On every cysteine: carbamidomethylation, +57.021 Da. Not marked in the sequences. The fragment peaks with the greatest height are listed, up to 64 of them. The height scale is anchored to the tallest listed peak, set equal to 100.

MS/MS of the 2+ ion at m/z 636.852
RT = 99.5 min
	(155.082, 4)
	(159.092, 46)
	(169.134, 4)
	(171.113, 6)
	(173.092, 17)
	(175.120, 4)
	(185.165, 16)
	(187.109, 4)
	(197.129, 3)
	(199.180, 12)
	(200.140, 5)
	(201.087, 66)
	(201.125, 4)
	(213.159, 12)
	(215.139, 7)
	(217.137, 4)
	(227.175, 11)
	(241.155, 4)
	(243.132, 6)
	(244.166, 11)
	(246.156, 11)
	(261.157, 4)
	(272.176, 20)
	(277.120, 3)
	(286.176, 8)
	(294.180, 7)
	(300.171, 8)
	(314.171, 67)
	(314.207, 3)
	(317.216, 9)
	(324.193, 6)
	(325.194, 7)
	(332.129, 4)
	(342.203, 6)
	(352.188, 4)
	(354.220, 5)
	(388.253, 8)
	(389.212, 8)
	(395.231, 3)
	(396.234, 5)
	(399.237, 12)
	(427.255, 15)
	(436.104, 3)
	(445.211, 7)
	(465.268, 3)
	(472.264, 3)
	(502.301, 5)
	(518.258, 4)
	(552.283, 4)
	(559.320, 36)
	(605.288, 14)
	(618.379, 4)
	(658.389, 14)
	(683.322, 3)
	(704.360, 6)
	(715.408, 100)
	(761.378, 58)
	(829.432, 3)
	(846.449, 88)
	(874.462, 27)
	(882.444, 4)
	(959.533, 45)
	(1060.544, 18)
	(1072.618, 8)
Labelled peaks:
317.22 y(3) +GLK
388.25 y(4) +A
502.30 y(5) +N
559.32 y(6) +G
658.39 y(7) +V
715.41 y(8) +G
846.45 y(9) +M
959.53 y(10) +L
1072.62 y(11) +I
201.09 b(2) +AE
314.17 b(3) +I
427.26 b(4) +L
173.09 a(2)
286.18 a(3)
171.11 internal GL
199.18 internal IL-CO
215.14 internal EI-CO
227.18 internal IL
243.13 internal EI
Candidate peptides:
- AEILMGVGNAGLK - 99%
Modified residues: none
Molecular formula: C55H97N15O17S
Calculated monoisotopic mass: 1271.6908 Da
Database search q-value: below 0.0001
Measured neutral mass: 1271.689 Da
Order not fixed by the main ion series: A1-E2, G11-K13
Further peaks fit a co-eluting peptide: VLWIGVSEGANK/2 at m/z 636.85, with b(2) 213.16, y(2) 261.16, y(4) 389.21, b(3) 399.24, y(5) 518.26, y(6) 605.29, y(7) 704.36, y(8) 761.38, y(9) 874.46, y(10) 1060.54

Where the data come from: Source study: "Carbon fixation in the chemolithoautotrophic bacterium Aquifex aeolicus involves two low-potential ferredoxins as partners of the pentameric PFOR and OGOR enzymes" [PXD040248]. Derived from Aquifex aeolicus. Sample conditions: strain: VF5; material: cells; medium: SME mineral medium with thiosulfate under H2/CO2; time: late exponential phase; extract: total protein extract (5% SDS), S-Trap digestion. The protease used was trypsin. Note that the data were acquired on Q Exactive with HCD fragmentation.